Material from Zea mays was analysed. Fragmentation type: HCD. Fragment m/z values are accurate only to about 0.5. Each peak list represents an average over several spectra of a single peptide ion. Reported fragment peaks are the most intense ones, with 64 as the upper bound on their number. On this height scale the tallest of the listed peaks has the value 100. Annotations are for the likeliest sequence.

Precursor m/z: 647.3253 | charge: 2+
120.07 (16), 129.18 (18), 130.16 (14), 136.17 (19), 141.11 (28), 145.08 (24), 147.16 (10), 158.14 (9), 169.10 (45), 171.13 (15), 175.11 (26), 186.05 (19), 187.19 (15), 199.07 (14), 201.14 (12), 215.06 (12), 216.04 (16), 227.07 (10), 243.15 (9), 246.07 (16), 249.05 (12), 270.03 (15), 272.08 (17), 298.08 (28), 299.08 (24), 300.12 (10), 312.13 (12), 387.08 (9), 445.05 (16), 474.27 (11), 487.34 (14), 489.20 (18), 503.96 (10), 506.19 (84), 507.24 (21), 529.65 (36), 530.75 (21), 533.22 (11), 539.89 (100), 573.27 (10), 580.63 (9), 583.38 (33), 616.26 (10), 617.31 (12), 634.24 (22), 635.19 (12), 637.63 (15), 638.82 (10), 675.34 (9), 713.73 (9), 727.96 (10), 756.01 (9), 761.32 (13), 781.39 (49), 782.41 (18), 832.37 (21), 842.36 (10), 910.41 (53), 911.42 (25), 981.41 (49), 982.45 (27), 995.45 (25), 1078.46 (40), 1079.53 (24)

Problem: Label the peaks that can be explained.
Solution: 175.11 is y1+, 246.07 is y2+, 995.45 is y9+, 186.05 is b2+, 169.10 is b2-NH3+, 158.14 is a2+ or y1-NH3+, 533.22 is y5+ or b5+, 761.32 is y7+ or b7+, 832.37 is y8+ or b8+, 136.17 is immonium Y

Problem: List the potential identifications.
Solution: NALYAIDATDAR
Estimated confidence: 99%